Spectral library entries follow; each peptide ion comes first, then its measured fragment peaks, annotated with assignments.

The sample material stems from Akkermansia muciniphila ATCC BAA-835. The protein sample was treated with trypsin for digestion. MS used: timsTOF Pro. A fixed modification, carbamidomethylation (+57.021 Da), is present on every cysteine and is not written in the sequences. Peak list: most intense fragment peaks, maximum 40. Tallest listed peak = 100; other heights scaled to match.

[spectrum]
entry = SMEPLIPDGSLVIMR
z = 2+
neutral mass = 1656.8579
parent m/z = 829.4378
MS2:
219.074(4)
219.081(2) b2
276.137(4)
295.182(2)
324.226(11) int(PLI)
340.189(3)
348.120(4) b3
445.173(9) b4
453.266(3) int(EPLI)
504.209(2)
518.309(4) y4
530.262(12) a5
541.247(2)
542.301(4) y10-NH3(2+)
550.799(4)
558.257(38) b5
596.350(5)
627.337(8)
643.345(7) a6
653.329(10) b6-H2O
656.046(3)
671.314(2)
671.341(100) b6
673.329(5)
679.330(2)
686.876(2)
711.893(3)
720.394(4) y13(2+)
720.900(10)
775.449(7) y7
821.436(4)
913.483(4)
987.523(82) y9
1100.608(5) y10
1102.639(2)
1269.608(4)
1310.748(86) y12
1441.790(7)
1657.855(32) precursor
1660.938(6)
Confidence: 0.99